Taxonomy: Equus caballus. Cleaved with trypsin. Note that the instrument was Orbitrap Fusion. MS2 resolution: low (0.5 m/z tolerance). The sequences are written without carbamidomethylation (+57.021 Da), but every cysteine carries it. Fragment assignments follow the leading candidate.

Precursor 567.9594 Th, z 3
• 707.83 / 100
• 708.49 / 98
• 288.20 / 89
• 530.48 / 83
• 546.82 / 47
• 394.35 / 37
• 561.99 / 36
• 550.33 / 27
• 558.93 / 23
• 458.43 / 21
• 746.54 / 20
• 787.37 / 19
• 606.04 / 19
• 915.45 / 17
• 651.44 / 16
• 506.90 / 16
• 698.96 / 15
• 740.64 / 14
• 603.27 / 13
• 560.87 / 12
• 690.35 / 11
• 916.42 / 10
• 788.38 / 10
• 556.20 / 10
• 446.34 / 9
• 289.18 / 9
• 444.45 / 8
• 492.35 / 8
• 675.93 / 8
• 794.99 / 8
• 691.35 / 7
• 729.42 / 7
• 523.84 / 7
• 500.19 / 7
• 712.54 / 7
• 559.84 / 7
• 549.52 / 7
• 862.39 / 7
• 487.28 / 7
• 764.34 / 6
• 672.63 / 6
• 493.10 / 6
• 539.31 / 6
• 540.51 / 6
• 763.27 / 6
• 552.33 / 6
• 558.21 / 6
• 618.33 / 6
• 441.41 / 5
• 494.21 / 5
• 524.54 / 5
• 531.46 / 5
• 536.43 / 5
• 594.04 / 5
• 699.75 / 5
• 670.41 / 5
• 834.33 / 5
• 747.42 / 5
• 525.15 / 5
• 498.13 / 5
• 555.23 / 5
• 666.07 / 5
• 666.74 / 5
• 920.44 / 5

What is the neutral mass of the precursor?
1700.856 Da, i.e. (m/z − 1.00728) × 3.

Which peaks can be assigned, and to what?
  288.20 y2
  603.27 y5
  690.35 y6
  787.37 y7
  394.35 y7²⁺
  487.28 y8²⁺
  746.54 y12²⁺
  794.99 y13²⁺
  530.48 y13³⁺
  729.42 b6
  915.45 b7
  458.43 b7²⁺
  506.90 b8²⁺
  550.33 b9²⁺
  707.83 b12²⁺
  764.34 b13²⁺
  698.96 b12-H2O²⁺
  561.99 parent-H2O³⁺
  788.38 y7 13C
  916.42 b7 13C

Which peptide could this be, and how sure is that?
LPM[Oxidation]NKEWPSSLDLR 99%

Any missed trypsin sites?
Uncut after K5; total 1.

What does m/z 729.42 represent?
The peak at m/z 729.42 comes from b6, that is, the first 6 residues (LPMNKE), charge 1+.

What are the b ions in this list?
b6, b7, b8, b9, b12 and b13.

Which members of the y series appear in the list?
y2, y5, y6, y7, y8, y12 and y13.